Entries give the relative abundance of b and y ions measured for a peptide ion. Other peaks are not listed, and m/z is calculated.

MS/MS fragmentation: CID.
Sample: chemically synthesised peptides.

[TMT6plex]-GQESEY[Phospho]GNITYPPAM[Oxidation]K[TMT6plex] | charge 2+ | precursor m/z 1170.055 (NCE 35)
376.2757|3 y1
415.2502|2 b2
523.3112|2 y2
544.2928|7 b3
594.3483|2 y3
631.3249|3 b4
691.4010|5 y4
760.3675|5 b5
788.4538|100 y5
790.3751|3 y11++
951.5171|12 y6
1003.3971|5 b6
1052.5648|12 y7
1060.4186|2 b7
1174.4615|3 b8
1287.5455|19 b9
1336.7133|3 y10
1388.5933|3 b10
1551.6566|31 b11
1579.7429|2 y11
1648.7094|2 b12
1795.8175|2 y13
1816.7992|2 b14
1963.8346|2 b15

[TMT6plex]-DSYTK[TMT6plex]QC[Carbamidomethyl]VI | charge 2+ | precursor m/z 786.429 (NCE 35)
345.1971|15 b1
432.2292|6 b2
527.3027|12 b5++
591.3320|30 b6++
595.2925|6 b3
671.3473|79 b7++
696.3402|6 b4
720.8815|100 b8++
876.5175|9 y5
977.5651|11 y6
1053.5980|6 b5
1140.6284|7 y7
1181.6566|4 b6
1227.6605|22 y8

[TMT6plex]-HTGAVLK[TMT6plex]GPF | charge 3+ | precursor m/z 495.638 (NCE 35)
263.1390|11 y2
298.6713|10 b4++
320.1605|20 y3
348.2055|30 b5++
367.2291|1 b1
395.7549|16 y5++
404.7476|16 b6++
445.2891|5 y6++
468.2768|5 b2
480.8076|5 y7++
559.8422|2 y9++
583.3765|100 b7++
596.3354|7 b4
611.8873|50 b8++
677.4184|13 y4
695.4038|8 b5
790.5024|9 y5

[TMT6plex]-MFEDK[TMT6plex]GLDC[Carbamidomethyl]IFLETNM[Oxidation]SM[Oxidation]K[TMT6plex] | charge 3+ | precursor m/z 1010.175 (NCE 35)
361.2107|2 b1
376.2757|10 y1
523.3112|2 y2
555.3069|4 b5++
583.8176|4 b6++
610.3431|10 y3
637.3217|6 b3
640.3597|6 b7++
697.8732|100 b8++
752.3486|35 b4
757.3785|6 y4
777.8885|25 b9++
834.4305|35 b10++
871.4215|10 y5
875.4066|2 y12++
907.9647|87 b11++
960.4594|12 y14++
964.5067|60 b12++
972.4692|17 y6
1029.0281|52 b13++
1079.5519|19 b14++
1101.5117|13 y7
1109.6066|2 b5
1136.5734|21 b15++
1139.0883|19 y15++
1196.6018|4 y16++
1210.0911|17 b16++
1214.5958|8 y8
1253.6071|4 b17++
1279.7120|6 b7
1327.1248|4 b18++
1334.6572|4 y18++
1361.6642|8 y9
1394.7390|6 b8
1634.7789|8 y11
1667.8538|4 b10
1862.8900|2 y13

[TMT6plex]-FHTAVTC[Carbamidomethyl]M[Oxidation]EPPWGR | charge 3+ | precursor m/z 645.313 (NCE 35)
232.1404|3 y2
257.6524|1 b2++
306.6663|4 y5++
308.1762|2 b3++
343.6948|5 b4++
377.2386|1 b1
393.2290|6 b5++
418.2197|4 y3
443.7528|3 b6++
444.7053|1 y7++
514.2975|5 b2
515.2725|7 y4
523.7682|4 b7++
524.7206|7 y8++
575.2444|9 y9++
597.2859|6 b8++
612.3253|26 y5
615.3452|2 b3
624.7786|42 y10++
661.8072|21 b9++
686.3823|6 b4
710.8210|4 y12++
741.3679|5 y6
758.8599|15 b11++
779.3505|1 y13++
785.4507|9 b5
851.8996|26 b12++
880.4103|21 b13++
886.4984|2 b6
888.4033|100 y7
1048.4338|4 y8
1149.4816|3 y9
1248.5500|1 y10
1322.6071|2 b9